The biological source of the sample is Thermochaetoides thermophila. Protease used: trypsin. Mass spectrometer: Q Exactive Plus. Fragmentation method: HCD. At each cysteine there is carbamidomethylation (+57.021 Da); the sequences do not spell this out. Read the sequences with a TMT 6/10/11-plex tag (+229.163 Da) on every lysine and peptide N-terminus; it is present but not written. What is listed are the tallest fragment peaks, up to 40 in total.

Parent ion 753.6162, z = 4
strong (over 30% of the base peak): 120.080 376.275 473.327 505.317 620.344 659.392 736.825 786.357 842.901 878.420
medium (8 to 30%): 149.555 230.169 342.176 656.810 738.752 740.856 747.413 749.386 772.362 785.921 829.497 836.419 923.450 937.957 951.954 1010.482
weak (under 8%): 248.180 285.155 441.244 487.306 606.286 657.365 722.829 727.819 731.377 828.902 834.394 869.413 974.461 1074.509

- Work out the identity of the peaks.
  Imm-F 120.080
tag ion 230.169
y1 376.275
y2-H2O 487.306
y2 505.317
b8^2 606.286
y3 620.344
b9^2 656.810
b10-H2O^2 727.819
y4-H2O 731.377
b10^2 736.825
y4 749.386
b11^2 786.357
b12-NH3^2 834.394
y5 836.419
b12^2 842.901
b13-H2O^2 869.413
b13^2 878.420
y6 923.450
b14^2 951.954
y7 1010.482
b7 1074.509

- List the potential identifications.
  ECLNEQAHTCVLAFVSSSEDEK, confident, 99%